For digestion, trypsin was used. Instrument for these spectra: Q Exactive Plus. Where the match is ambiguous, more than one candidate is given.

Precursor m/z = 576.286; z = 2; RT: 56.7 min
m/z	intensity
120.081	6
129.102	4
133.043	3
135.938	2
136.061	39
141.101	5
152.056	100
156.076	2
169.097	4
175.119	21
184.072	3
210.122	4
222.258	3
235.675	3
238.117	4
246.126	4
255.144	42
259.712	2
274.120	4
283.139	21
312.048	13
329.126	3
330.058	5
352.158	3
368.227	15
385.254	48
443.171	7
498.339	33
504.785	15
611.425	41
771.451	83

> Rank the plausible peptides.
  NS(ph)VC(cam)IIPLR | 0.99

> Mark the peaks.
771.451 y6, 385.254 y3, 611.425 y5, 498.339 y4, 283.139 b3-98, 175.119 y1, 368.227 y3-17, 443.171 b4-98, 274.120 internal-C(cam)I, 246.126 internal-C(cam)I-28, 184.072 b2-98, 133.043 imm C(cam)

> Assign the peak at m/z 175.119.
m/z: 175.119 | Ion: y1 | Description: the last residue (R), charge 1+

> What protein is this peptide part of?
U3 small nucleolar RNA-interacting protein 2 (RRP9, O43818), residues 457 to 465.

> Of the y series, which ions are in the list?
y1, y3, y4, y5 and y6.